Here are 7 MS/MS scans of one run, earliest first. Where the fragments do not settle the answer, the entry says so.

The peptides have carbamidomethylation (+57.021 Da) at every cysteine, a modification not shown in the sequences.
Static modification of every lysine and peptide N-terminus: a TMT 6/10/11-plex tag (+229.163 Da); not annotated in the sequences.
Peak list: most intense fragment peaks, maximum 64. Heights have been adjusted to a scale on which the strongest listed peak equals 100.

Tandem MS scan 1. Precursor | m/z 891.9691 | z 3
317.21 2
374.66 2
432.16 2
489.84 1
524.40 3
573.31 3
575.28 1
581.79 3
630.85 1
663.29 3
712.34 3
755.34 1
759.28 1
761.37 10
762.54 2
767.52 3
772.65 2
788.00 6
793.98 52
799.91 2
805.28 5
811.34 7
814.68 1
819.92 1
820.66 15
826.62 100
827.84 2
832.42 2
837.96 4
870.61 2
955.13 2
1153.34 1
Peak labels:
811.34 y11-98^2+
524.40 y7-98^2+
712.34 y9^2+
663.29 y9-98^2+
581.79 y8-98^2+
573.31 y7^2+
799.91 b10-98^2+
772.65 y15^3+
374.66 y4^2+
317.21 y3^2+
432.16 y5^2+
1153.34 b7-98
575.28 b3-98
Likeliest peptide: EM(ox)S(ph)S(ph)DS(ph)EYDS(ph)DDDRTK (probable)
Elemental formula: C88[13C]8H154N22[15N]2O54P4S | Cleavages seen: 6 of 15

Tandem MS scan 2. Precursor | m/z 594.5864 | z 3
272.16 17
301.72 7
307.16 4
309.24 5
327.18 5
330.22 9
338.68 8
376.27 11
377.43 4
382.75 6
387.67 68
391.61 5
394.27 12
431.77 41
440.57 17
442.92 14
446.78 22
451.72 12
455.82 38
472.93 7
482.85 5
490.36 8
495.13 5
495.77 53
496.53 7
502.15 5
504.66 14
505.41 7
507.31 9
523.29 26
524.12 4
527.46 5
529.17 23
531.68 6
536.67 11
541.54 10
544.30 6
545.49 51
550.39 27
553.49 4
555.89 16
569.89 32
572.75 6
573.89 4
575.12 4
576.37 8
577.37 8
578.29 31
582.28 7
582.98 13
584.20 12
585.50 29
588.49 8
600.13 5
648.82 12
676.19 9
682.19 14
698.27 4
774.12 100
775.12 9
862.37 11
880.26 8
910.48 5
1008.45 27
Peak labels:
774.12 y6
387.67 y6^2+
495.77 b7-18^2+
431.77 b6-18^2+
455.82 b7-98^2+
1008.45 b7
440.57 b6^2+
272.16 y2
504.66 b7^2+ or b8-98^2+
682.19 b4
451.72 y7^2+
862.37 b6-18
676.19 y6-98
775.12 y6 iso1
880.26 b6
338.68 y6-98^2+
572.75 b9-18^2+
544.30 b8-18^2+
391.61 b6-98^2+
910.48 b7-98
Likeliest peptide: TLGT(ph)PTQPGS(ph)T(ph)PR (favoured); T(ph)LGTPTQPGS(ph)T(ph)PR (outside chance)
Same sequence; the site is what is uncertain.

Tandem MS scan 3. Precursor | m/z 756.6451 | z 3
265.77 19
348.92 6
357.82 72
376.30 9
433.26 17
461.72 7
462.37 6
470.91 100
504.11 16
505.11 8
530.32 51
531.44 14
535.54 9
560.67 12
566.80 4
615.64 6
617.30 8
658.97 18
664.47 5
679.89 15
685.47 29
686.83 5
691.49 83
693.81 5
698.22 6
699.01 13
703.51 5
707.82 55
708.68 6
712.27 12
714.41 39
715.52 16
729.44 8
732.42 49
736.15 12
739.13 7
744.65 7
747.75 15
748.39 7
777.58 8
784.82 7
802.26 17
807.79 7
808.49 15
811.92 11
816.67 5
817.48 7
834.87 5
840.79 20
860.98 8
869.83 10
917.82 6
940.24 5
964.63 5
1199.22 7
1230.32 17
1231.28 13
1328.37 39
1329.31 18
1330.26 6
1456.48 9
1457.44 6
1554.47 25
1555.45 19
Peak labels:
470.91 y7^2+
357.82 y5^2+
530.32 y3
714.41 y5
1328.37 b9
1554.47 b11
1555.45 b11 iso1
265.77 y3^2+
1329.31 b9 iso1
433.26 y2
1230.32 b9-98
715.52 y5 iso1
531.44 y3 iso1
1231.28 b9-98 iso1
376.30 y1
535.54 y8^2+
1456.48 b11-98
617.30 y4
860.98 b13-18^2+
1199.22 b8
817.48 b12-18^2+
615.64 b9-98^2+
1457.44 b11-98 iso1
Likeliest peptide: AQS(ph)PS(ph)S(ph)GDEPEPSPGK (probable)
Elemental formula: C80[13C]8H143N20[15N]2O41P3 | Cleavages seen: 7 of 15

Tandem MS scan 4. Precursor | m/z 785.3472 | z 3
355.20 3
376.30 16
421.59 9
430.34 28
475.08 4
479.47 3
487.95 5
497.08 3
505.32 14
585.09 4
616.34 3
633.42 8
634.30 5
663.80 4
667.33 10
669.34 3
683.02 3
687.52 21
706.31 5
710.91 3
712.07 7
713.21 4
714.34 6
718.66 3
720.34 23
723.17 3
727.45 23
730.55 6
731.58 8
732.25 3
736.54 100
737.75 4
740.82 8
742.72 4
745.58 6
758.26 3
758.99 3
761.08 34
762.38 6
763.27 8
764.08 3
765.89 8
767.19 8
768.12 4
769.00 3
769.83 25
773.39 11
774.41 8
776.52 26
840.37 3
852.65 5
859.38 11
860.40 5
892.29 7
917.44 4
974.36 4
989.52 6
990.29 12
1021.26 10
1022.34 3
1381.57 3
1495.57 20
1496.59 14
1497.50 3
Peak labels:
430.34 y5^2+
1495.57 b11
376.30 y1
1496.59 b11 iso1
505.32 y2
990.29 b15^2+
859.38 y5
667.33 y9^2+
763.27 b5
731.58 y10^2+
633.42 y3
892.29 b6
762.38 y4
487.95 y6^2+
860.40 y5 iso1
974.36 y6
764.08 b5 iso1
616.34 y3-17
Likeliest peptide: PST(ph)PAEEDEDDPEQEK (favoured); PS(ph)TPAEEDEDDPEQEK (outside chance)
Same sequence; the site is what is uncertain.

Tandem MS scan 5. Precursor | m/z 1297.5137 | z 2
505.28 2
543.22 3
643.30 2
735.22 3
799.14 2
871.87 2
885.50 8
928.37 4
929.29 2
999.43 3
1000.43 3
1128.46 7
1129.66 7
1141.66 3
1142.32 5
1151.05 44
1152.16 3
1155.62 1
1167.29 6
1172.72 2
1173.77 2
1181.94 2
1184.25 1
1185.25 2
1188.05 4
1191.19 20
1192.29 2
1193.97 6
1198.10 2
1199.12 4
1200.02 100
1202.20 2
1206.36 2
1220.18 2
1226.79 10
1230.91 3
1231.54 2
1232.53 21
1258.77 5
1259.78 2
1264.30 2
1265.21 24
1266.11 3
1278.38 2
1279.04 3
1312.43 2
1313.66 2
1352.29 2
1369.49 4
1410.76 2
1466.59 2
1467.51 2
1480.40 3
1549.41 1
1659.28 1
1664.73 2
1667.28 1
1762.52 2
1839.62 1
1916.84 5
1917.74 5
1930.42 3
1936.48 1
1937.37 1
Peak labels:
1128.46 b8
1167.29 y7-17
928.37 b6
735.22 y4
543.22 b3
1312.43 b10-98
505.28 y2
929.29 b6 iso1
Likeliest peptide: ALEQQEAES(ph)DS(ph)S(ph)DTEEK (outside chance); ALEQQEAES(ph)DSS(ph)DT(ph)EEK (outside chance); ALEQQEAES(ph)DS(ph)SDT(ph)EEK (outside chance); ALEQQEAESDS(ph)S(ph)DT(ph)EEK (outside chance)
Same sequence; the site is what is uncertain.

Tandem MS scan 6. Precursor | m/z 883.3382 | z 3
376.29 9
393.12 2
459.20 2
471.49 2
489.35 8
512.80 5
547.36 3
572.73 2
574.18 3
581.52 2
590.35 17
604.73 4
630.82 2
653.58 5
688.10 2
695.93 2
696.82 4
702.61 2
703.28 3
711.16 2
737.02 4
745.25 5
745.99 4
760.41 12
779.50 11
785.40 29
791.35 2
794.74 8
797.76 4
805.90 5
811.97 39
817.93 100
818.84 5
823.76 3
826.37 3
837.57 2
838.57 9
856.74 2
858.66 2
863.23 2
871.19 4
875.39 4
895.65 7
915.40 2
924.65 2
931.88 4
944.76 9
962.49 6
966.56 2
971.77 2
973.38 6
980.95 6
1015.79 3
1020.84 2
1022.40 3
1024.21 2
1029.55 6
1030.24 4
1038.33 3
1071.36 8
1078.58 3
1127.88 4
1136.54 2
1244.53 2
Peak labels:
590.35 y3
760.41 y5
944.76 b14^2+
838.57 b13-98^2+
376.29 y1
794.74 b12-98^2+
489.35 y2
895.65 b14-98^2+
980.95 b16-98^2+
962.49 y7
973.38 b15^2+
512.80 b8-98^2+
653.58 b10-98^2+
875.39 y6
826.37 b6
574.18 b4
459.20 b3
1244.53 y9
Likeliest peptide: GGDDHDDT(ph)S(ph)DS(ph)DSDGLTLK (probable)
Elemental formula: C91[13C]8H159N24[15N]2O52P3 | Cleavages seen: 11 of 18

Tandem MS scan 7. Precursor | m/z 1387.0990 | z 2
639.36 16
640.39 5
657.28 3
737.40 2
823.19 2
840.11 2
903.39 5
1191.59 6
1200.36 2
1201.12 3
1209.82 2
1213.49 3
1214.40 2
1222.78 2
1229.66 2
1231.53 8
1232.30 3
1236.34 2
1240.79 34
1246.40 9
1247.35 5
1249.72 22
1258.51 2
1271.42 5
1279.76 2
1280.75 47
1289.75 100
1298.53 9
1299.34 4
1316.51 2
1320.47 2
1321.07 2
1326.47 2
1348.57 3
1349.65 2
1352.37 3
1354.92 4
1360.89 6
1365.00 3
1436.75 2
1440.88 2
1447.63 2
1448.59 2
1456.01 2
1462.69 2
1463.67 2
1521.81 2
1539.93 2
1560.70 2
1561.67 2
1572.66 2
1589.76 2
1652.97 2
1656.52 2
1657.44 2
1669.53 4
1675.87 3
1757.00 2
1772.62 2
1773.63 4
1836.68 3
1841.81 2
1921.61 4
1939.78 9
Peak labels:
639.36 b4-98
1298.53 a9
1939.78 y16
640.39 b4-98 iso1
903.39 b6-98
1921.61 y16-18
1675.87 y14
1213.49 b8
1561.67 y13 iso1
1214.40 b8 iso1
1560.70 y13
1841.81 y16-98
737.40 b4
1440.88 b11-98
823.19 y7-17
1462.69 y13-98
1463.67 y13-98 iso1
1316.51 y11-18
Likeliest peptide: GRLT(ph)PS(ph)PDIIVLS(ph)DNEASS(ph)PR (uncertain); GRLT(ph)PS(ph)PDIIVLSDNEAS(ph)S(ph)PR (outside chance); GRLT(ph)PS(ph)PDIIVLS(ph)DNEAS(ph)SPR (outside chance)
Same sequence; the site is what is uncertain.

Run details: The sample is from Homo sapiens. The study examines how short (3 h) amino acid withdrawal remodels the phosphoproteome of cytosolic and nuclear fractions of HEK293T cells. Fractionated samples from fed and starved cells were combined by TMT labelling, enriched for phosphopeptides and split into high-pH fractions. The digest was prepared with trypsin. Data were collected with CID fragmentation on Orbitrap Fusion Lumos. Fragment tolerance: 0.5 m/z.